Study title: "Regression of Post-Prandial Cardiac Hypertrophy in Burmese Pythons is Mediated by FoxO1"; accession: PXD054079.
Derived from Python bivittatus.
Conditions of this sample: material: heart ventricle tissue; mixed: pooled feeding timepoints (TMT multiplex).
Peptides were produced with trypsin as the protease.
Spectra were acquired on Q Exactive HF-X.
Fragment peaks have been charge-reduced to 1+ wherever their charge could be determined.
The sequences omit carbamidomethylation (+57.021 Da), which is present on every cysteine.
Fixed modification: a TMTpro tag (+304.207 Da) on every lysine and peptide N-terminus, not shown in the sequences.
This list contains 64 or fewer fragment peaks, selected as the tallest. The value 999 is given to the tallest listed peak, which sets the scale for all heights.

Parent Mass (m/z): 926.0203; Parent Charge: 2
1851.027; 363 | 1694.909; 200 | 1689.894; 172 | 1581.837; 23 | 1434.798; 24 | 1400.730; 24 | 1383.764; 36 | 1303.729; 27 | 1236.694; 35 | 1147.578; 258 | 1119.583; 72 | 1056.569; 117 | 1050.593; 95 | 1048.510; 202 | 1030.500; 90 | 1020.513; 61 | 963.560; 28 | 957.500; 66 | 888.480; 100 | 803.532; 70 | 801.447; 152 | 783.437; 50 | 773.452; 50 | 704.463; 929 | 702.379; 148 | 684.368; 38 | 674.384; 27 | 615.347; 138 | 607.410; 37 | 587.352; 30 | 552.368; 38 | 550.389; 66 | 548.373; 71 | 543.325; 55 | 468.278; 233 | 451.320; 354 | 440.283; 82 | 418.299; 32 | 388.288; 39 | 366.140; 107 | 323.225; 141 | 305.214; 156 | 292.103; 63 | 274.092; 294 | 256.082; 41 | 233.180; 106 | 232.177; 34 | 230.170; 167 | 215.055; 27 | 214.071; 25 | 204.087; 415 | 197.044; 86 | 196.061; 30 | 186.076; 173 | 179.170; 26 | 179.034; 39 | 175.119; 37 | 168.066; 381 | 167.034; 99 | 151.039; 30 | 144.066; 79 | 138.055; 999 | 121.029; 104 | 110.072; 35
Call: YFSVSCVPGVK, very strong
Modifications: only the fixed ones | Error: +0.2 ppm | Matched intensity: 47% | Bond coverage: 10 of 10 | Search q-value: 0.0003 | Precursor neutral mass: 1850.026 Da | Residues the ladder does not order: none
Peak labels: 704.463 y4 | 1851.027 precursor | 451.320 y1 | 1147.578 b7 | 468.278 b1 | 1048.510 b6 | 305.214 cleaved tag | 801.447 b4 | 702.379 b3 | 615.347 b2 | 888.480 b5 | 1050.593 y7 | 1030.500 b6-H2O | 440.283 a1 | 1119.583 a7 | 803.532 y5 | 550.389 y2 | 1020.513 a6 | 783.437 b4-H2O | 773.452 a4 | 684.368 b3-H2O | 607.410 y3 | 1383.764 y10 | 1236.694 y9 | 587.352 a2 | 963.560 y6 | 674.384 a3 | 1400.730 b10